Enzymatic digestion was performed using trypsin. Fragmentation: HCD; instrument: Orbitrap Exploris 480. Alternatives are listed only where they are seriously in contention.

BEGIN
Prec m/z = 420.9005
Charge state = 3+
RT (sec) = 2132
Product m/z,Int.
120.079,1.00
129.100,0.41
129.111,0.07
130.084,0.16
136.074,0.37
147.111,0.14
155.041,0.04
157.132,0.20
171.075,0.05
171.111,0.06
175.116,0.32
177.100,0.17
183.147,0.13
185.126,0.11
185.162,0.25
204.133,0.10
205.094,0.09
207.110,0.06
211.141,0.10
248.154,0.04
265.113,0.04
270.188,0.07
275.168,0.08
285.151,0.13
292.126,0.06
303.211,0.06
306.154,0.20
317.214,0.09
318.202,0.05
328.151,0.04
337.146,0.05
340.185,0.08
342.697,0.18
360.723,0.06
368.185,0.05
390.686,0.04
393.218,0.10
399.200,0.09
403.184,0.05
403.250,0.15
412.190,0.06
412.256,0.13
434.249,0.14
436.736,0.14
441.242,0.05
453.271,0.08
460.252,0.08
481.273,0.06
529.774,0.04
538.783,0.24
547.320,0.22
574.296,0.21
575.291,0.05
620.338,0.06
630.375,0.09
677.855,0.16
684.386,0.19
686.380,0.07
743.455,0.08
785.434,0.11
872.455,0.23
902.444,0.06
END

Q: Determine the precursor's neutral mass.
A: The calculation (m/z − 1.00728) × 3 returns 1259.680 Da.

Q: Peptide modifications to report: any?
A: Nope.

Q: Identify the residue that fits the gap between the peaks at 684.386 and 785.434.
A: That is a gap of 101.048, so it matches threonine (T) (residue mass 101.048).

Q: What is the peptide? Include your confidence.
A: IAGFSTHLMKR
Estimated probability: 99%
Runners-up: none

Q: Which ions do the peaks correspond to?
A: F immonium (120.079); R immonium (129.111); a2+ (157.132); y1+ (175.116); b2+ (185.126); internal-GFS (292.126); y2+ (303.211); y5++ (342.697); y6++ (393.218); y3+ (434.249); y7++ (436.736); y9-H2O++ (529.774); y9++ (538.783); y10++ (574.296); y5+ (684.386); y6+ (785.434)

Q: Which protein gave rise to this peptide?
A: Small ribosomal subunit protein eS17z (RPS17A, P49205), residues 50 to 60; number of other genes with the same peptide: 3.

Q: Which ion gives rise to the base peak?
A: The peak at m/z 120.079 comes from F immonium, that is, the immonium ion of phenylalanine.

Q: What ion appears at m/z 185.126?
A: m/z 185.126 is identified as b2+, representing the first 2 residues (IA), charge 1+.